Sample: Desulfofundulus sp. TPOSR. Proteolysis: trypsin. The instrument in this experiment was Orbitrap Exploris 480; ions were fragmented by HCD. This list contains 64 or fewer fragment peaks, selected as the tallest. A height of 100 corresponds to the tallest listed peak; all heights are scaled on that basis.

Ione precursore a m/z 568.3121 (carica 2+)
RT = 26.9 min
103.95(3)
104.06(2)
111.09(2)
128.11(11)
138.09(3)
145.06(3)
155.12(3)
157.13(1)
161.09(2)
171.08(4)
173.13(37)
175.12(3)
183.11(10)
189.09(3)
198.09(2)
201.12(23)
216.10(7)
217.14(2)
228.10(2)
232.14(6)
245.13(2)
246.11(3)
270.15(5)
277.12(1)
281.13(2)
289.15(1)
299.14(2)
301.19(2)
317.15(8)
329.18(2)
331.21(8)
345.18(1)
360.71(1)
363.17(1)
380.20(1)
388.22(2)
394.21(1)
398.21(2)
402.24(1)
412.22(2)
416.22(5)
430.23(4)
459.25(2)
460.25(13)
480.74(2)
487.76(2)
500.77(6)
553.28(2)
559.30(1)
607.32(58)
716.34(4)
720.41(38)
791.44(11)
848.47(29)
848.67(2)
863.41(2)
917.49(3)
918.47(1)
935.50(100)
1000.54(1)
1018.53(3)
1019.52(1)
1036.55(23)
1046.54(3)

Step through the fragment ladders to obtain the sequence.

The precursor sits at m/z 568.3121 with charge 2+, so the neutral mass is 1134.610 Da.

y ions, from the C-terminus, starting at water plus a proton (19.018):
y1 175.12: +156.10 = R
y2 232.14: +57.02 = G
y3 331.21: +99.07 = V
y4 460.25: +129.04 = E
y5 607.32: +147.07 = F
y6 720.41: +113.09 = L/I
y7 791.44: +71.03 = A
y8 848.47: +57.03 = G
y9 935.50: +87.03 = S
y10 1036.55: +101.05 = T
From the last y ion up to MH+: 99.07 = V

The b ladder begins at 1.007 (a proton) and is read from the N-terminus:
b2 201.12: +200.11 = possibly L/I + S, or T + V (order not shown)
b4 345.18: +144.06 = possibly G + S (order not shown)
b5 416.22: +71.04 = A

The peptide assignment is VTSGAIFEVGR, for which the calculated mass is 1134.603 Da. Caveat: nothing in these steps tells L from I.

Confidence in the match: 99%
Fragment ions:
  175.12 y1
  232.14 y2
  331.21 y3
  460.25 y4
  607.32 y5
  720.41 y6
  360.71 y6++
  791.44 y7
  848.47 y8
  935.50 y9
  1036.55 y10
  201.12 b2
  345.18 b4
  416.22 b5
  917.49 y9-H2O
  918.47 y9-NH3
  459.25 y9-H2O++
  1018.53 y10-H2O
  1019.52 y10-NH3
  183.11 b2-H2O
  270.15 b3-H2O
  398.21 b5-H2O
  173.13 a2
  388.22 a5
  559.30 precursor-H2O++
  145.06 internal SG
  161.09 internal TS-CO
  171.08 internal TS-H2O
  189.09 internal TS
  198.09 internal SGA-H2O
  216.10 internal SGA
  228.10 internal TSG-H2O
  246.11 internal TSG
  277.12 internal FE
  317.15 internal TSGA
  329.18 internal SGAI